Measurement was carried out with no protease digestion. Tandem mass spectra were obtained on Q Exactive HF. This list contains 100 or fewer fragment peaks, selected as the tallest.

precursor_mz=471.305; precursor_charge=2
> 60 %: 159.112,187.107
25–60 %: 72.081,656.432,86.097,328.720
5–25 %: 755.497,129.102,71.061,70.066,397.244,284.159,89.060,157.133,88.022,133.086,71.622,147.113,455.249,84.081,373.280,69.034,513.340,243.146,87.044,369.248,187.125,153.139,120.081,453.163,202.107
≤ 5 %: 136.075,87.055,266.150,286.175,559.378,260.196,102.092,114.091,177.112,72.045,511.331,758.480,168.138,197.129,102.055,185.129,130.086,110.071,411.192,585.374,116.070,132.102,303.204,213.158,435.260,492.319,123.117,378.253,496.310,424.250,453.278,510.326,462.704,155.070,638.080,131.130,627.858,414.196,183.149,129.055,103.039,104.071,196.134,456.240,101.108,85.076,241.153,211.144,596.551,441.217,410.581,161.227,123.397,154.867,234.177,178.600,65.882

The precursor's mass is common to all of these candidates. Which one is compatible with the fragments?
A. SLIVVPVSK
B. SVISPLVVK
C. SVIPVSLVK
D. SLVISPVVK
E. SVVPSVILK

E
Tally of matched b and y ions: 1 for A, 4 for B, 6 for C, 1 for D and 10 for E.

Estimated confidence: 98%
Ions assigned:
imm(P) 70.066
imm(V) 72.081
imm(K-NH3) 84.081
imm(L/I) 86.097
imm(K) 101.108
y1-H2O 129.102
y1-NH3 130.086
y1 147.113
a2 159.112
b2 187.107
internal-VP 197.129
internal-VI 213.158
y2 260.196
internal-VPS-H2O 266.150
internal-VPS 284.159
b3 286.175
y6 2+ 328.720
y7-H2O 2+ 369.248
y3 373.280
y7 2+ 378.253
internal-PSVI 397.244
internal-PSVIL 510.326
y5 559.378
y6 656.432
y7 755.497